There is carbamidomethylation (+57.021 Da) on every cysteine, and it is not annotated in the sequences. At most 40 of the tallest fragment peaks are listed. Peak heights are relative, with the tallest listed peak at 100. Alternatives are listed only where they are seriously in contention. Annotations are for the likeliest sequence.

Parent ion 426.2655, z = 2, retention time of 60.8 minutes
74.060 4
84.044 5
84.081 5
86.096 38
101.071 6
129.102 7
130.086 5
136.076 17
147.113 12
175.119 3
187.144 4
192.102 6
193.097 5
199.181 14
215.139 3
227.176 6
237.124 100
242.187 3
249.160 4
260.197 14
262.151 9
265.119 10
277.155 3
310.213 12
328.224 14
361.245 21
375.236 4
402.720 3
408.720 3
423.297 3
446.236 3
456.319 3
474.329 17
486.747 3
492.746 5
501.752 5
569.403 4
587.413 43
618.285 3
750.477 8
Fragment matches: 237.12 (a2), 587.41 (y5), 86.10 (L/I immonium), 361.25 (y3), 136.08 (Y immonium), 474.33 (y4), 199.18 (int. LL-CO), 260.20 (y2), 328.22 (int. LLT), 147.11 (y1), 310.21 (int. LLT-H2O), 265.12 (b2), 750.48 (y6), 129.10 (y1-H2O), 227.18 (int. LL), 130.09 (y1-NH3), 84.08 (K-NH3 immonium), 74.06 (a1), 249.16 (int. YL-CO), 187.14 (int. LT-CO), 569.40 (y5-H2O), 215.14 (int. LT), 277.16 (int. YL), 456.32 (y4-H2O), 242.19 (y2-H2O)
Hits:
1. TYLLTLK, probability 99%
PTMs: none | Elemental formula: C41H70N8O11 | Source protein: ATP synthase 24 kDa subunit, mitochondrial (KIW84_071369, A0A9D4VI41) | Position in protein: 206-212 | Organism: Pisum sativum

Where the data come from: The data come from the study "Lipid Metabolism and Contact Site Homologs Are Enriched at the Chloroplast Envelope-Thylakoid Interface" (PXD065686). Organism of origin: Lathyrus oleraceus. Cleaved with trypsin. The experiment used Orbitrap Eclipse as its mass spectrometer.